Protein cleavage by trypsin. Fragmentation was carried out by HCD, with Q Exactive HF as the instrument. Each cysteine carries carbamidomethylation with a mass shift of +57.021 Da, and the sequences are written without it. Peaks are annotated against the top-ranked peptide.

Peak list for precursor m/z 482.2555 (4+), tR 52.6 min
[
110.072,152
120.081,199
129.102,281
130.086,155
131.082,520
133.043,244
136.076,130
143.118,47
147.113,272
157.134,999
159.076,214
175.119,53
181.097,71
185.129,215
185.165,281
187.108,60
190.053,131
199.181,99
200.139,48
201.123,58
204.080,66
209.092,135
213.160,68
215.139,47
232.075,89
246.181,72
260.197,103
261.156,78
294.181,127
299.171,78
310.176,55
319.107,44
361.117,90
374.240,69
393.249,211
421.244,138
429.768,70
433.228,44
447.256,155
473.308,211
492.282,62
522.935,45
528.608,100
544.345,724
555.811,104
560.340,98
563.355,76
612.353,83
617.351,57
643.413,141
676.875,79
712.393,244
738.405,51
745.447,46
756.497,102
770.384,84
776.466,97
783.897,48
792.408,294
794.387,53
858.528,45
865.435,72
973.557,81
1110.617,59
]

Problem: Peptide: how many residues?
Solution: The peptide is 17 residues long.

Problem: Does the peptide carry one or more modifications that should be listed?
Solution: No, none.

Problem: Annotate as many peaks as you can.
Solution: 147.113 [y1] | 260.197 [y2] | 617.351 [y5] | 745.447 [y6] | 858.528 [y7] | 429.768 [y7(2+)] | 973.557 [y8] | 1110.617 [y9] | 555.811 [y9(2+)] | 612.353 [y10(2+)] | 676.875 [y11(2+)] | 712.393 [y12(2+)] | 792.408 [y13(2+)] | 528.608 [y13(3+)] | 185.129 [b2] | 129.102 [y1-H2O] | 130.086 [y1-NH3] | 783.897 [y13-NH3(2+)] | 157.134 [a2] | 319.107 [int SAC] | 361.117 [int CAE] | 110.072 [H immonium] | 133.043 [C(cam) immonium]

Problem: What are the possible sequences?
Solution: AISACAELHDLKEEVLK (confidence 0.99)

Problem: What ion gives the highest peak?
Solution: The peak at m/z 157.134 is a2: the first 2 residues (AI), charge 1+, minus CO.

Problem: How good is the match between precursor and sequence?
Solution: Computed m/z 482.2555, giving 0.0 ppm error.

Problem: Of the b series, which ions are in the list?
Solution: b2.

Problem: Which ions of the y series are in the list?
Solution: y1, y2, y5, y6, y7, y8, y9, y10, y11, y12 and y13.